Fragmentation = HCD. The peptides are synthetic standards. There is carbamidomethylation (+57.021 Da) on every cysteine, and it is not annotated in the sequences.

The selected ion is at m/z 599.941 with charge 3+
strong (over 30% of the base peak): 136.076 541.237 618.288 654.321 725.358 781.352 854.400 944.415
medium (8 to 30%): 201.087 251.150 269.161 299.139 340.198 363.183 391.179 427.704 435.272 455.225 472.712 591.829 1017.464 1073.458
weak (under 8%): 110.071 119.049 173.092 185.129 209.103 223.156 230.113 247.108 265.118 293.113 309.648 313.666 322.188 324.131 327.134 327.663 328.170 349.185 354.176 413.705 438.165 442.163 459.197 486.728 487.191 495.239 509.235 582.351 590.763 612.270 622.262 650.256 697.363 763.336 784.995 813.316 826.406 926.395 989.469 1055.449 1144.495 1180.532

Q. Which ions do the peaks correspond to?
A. 110.071 = imm H, 136.076 = imm Y, 173.092 = internal-AE-CO, 185.129 = internal-LA, 201.087 = internal-AE, 209.103 = internal-AH, 251.150 = y2-H2O, 265.118 = internal-EY-CO, 269.161 = y2, 293.113 = internal-EY, 299.139 = internal-YY-CO, 309.648 = y5(2+), 322.188 = y3-H2O, 324.131 = internal-DAH, 327.134 = internal-YY, 327.663 = b6(2+), 340.198 = y3, 354.176 = b7-H2O(2+), 363.183 = b7(2+), 391.179 = y6(2+), 427.704 = b8(2+), 442.163 = internal-YYD, 455.225 = y4, 472.712 = y7(2+), 487.191 = internal-YDAH, 509.235 = b9(2+), 541.237 = b5, 590.763 = b10(2+), 618.288 = y5, 654.321 = b6, 697.363 = a7, 725.358 = b7, 763.336 = y6-H2O, 781.352 = y6, 826.406 = a8, 854.400 = b8, 944.415 = y7, 989.469 = a9, 1017.464 = b9, 1055.449 = y8-H2O, 1073.458 = y8, 1144.495 = y9, 1180.532 = b10

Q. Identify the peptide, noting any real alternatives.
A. RDGPDLAEYYYDAHL
Probability: 99%

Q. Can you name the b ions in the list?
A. b5, b6, b7, b8, b9 and b10.

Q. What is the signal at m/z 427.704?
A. The identity of the m/z 427.704 peak is b8(2+): the first 8 residues (RDGPDLAE), charge 2+.

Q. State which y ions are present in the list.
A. y2, y3, y4, y5, y6, y7, y8 and y9.